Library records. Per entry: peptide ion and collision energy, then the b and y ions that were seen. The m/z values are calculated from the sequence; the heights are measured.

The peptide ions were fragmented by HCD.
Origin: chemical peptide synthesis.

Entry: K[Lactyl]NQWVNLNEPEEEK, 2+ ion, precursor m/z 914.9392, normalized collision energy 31
- 147.113=15% <y1>
- 276.155=8% <y2>
- 315.166=100% <b2>
- 443.225=53% <b3>
- 494.235=1% <y8^2>
- 534.241=5% <y4>
- 535.275=1% <b8^2>
- 629.304=16% <b4>
- 631.293=88% <y5>
- 728.373=7% <b5>
- 757.860=3% <y12^2>
- 760.336=12% <y6>
- 777.365=3% <b12^2>
- 842.416=6% <b6>
- 874.379=31% <y7>
- 955.500=2% <b7>
- 987.463=22% <y8>
- 1069.542=2% <b8>
- 1101.506=54% <y9>
- 1198.585=4% <b9>
- 1200.574=31% <y10>
- 1386.654=19% <y11>
- 1514.712=4% <y12>
- 1628.755=1% <y13>

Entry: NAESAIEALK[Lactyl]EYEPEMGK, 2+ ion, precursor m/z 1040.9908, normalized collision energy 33
- 147.113=7% <y1>
- 186.087=25% <b2>
- 204.134=15% <y2>
- 315.130=20% <b3>
- 335.175=28% <y3>
- 402.162=6% <b4>
- 464.217=8% <y4>
- 473.199=15% <b5>
- 561.270=100% <y5>
- 690.313=9% <y6>
- 853.376=12% <y7>
- 982.419=12% <y8>
- 1182.535=17% <y9>
- 1295.619=7% <y10>
- 1366.656=12% <y11>
- 1495.698=15% <y12>

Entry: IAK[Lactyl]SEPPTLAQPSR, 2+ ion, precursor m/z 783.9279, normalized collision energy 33
- 175.119=5% <y1>
- 185.128=3% <b2>
- 262.151=1% <y2>
- 359.204=12% <y3>
- 385.245=18% <b3>
- 435.246=3% <y8^2>
- 472.277=5% <b4>
- 483.772=24% <y9^2>
- 487.262=5% <y4>
- 558.299=4% <y5>
- 601.319=1% <b5>
- 671.383=3% <y6>
- 772.431=3% <y7>
- 869.484=11% <y8>
- 966.537=100% <y9>
- 1080.594=2% <b10>
- 1095.579=13% <y10>
- 1182.611=29% <y11>
- 1382.727=3% <y12>

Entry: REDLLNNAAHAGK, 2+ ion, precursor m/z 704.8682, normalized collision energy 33
- 147.113=13% <y1>
- 204.134=8% <y2>
- 275.171=40% <y3>
- 286.151=3% <b2>
- 401.178=21% <b3>
- 412.230=26% <y4>
- 428.220=9% <b7^2>
- 463.738=13% <b8^2>
- 483.267=10% <y5>
- 567.786=65% <b10^2>
- 603.305=34% <b11^2>
- 627.346=8% <b5>
- 631.815=19% <b12^2>
- 741.389=9% <b6>
- 782.390=6% <y8>
- 855.432=12% <b7>
- 926.469=16% <b8>
- 997.506=100% <b9>
- 1008.559=8% <y10>
- 1123.585=3% <y11>
- 1134.565=22% <b10>
- 1205.602=5% <b11>

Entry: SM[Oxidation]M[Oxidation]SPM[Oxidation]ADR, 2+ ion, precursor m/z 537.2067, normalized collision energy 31
- 175.119=28% <y1>
- 235.075=100% <b2>
- 303.139=1% <y5^2>
- 361.183=6% <y3>
- 382.110=18% <b3>
- 420.173=18% <y7^2>
- 469.142=16% <b4>
- 493.691=16% <y8^2>
- 508.218=20% <y4>
- 605.271=85% <y5>
- 692.303=81% <y6>
- 839.339=94% <y7>
- 986.374=5% <y8>

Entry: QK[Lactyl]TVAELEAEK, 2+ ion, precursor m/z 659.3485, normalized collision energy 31
- 147.113=93% <y1>
- 276.155=23% <y2>
- 329.182=43% <b2>
- 347.193=51% <y3>
- 421.735=3% <b7^2>
- 430.230=10% <b3>
- 444.737=2% <y8^2>
- 476.235=42% <y4>
- 486.256=7% <b8^2>
- 495.261=7% <y9^2>
- 521.774=1% <b9^2>
- 529.298=4% <b4>
- 589.319=49% <y5>
- 595.319=5% <y10^2>
- 600.335=2% <b5>
- 718.362=51% <y6>
- 729.378=5% <b6>
- 789.399=100% <y7>
- 842.462=1% <b7>
- 888.467=41% <y8>
- 971.504=6% <b8>
- 989.515=90% <y9>
- 1042.542=1% <b9>
- 1171.584=3% <b10>
- 1189.631=8% <y10>

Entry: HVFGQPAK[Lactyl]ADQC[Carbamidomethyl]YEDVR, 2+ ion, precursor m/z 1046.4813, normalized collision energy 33
- 175.119=41% <y1>
- 237.135=100% <b2>
- 274.187=87% <y2>
- 384.203=13% <b3>
- 389.214=6% <y3>
- 441.224=10% <b4>
- 569.283=28% <b5>
- 937.489=4% <b8>
- 1008.526=5% <b9>

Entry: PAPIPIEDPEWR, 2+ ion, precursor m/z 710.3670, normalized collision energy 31
- 169.097=61% <b2>
- 175.119=64% <y1>
- 266.150=47% <b3>
- 361.198=27% <y2>
- 379.234=19% <b4>
- 416.185=1% <y6^2>
- 521.254=58% <y8^2>
- 577.796=1% <y9^2>
- 587.294=73% <y4>
- 626.322=4% <y10^2>
- 702.321=14% <y5>
- 831.363=22% <y6>
- 833.440=1% <b8>
- 930.493=3% <b9>
- 944.447=10% <y7>
- 1041.500=100% <y8>
- 1059.536=1% <b10>
- 1154.584=1% <y9>
- 1251.637=11% <y10>
- 1322.674=4% <y11>

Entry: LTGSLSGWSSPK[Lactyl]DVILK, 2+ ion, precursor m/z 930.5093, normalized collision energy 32
- 147.113=49% <y1>
- 215.139=37% <b2>
- 260.197=30% <y2>
- 272.160=19% <b3>
- 359.193=64% <b4>
- 373.281=21% <y3>
- 472.277=16% <b5>
- 472.349=28% <y4>
- 486.292=6% <y8^2>
- 559.309=10% <b6>
- 587.376=18% <y5>
- 616.330=3% <b7>
- 800.914=1% <b15^2>
- 802.409=8% <b8>
- 823.443=1% <y15^2>
- 884.545=54% <y7>
- 889.441=7% <b9>
- 971.577=36% <y8>
- 976.473=7% <b10>
- 1058.609=100% <y9>
- 1073.526=5% <b11>
- 1244.688=28% <y10>
- 1273.642=2% <b12>
- 1301.710=62% <y11>
- 1388.742=60% <y12>
- 1501.826=4% <y13>
- 1588.858=2% <y14>
- 1600.822=3% <b15>
- 1645.880=7% <y15>

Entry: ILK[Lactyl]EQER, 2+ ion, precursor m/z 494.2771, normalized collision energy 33
- 175.119=9% <y1>
- 227.175=7% <b2>
- 304.162=3% <y2>
- 381.193=8% <y5^2>
- 427.292=4% <b3>
- 432.220=13% <y3>
- 437.735=10% <y6^2>
- 556.334=1% <b4>
- 561.263=41% <y4>
- 761.379=100% <y5>
- 813.435=1% <b6>
- 874.463=44% <y6>